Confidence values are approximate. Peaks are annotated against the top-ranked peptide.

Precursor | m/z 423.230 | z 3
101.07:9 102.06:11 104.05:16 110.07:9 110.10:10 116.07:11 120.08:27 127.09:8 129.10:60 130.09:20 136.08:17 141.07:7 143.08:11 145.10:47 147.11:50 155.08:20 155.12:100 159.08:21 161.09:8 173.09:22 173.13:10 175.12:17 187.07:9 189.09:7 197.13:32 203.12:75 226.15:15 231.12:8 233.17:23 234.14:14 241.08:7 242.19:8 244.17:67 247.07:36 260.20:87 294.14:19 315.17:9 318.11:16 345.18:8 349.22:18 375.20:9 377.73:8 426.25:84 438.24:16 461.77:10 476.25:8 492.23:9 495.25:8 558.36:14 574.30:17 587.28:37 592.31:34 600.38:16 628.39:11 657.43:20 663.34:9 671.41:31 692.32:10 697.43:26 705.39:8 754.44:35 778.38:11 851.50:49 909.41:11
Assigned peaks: {"147.11": "y1 +K", "260.20": "y2 +L", "600.38": "y5 +PKD", "697.43": "y6 +P", "349.22": "y6++", "754.44": "y7 +G", "377.73": "y7++", "851.50": "y8 +P", "426.25": "y8++", "461.77": "y9++ +A", "231.12": "b2 +VM", "129.10": "y1-H2O", "130.09": "y1-NH3", "242.19": "y2-H2O", "203.12": "a2", "318.11": "MDA internal", "438.24": "PPKD internal", "592.31": "PGPPKD internal", "104.05": "Imm-M"}
Potential peptides:
1. VMDAPGPPKDLK 99%
Modified residues: none
Chemical formula: C56H94N14O17S
Theoretical neutral mass: 1266.6642 Da
Matched intensity: 44%
Bond coverage: 8 of 11
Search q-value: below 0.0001
Species: Mus musculus
Precursor neutral mass: 1266.668 Da
Stretches of unproven order: V1-M2, P8-D10

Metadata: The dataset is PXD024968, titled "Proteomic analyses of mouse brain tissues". The analysed material came from Mus musculus. The proteins underwent trypsin digestion. The spectra come from Q Exactive HF, and fragmentation was by HCD.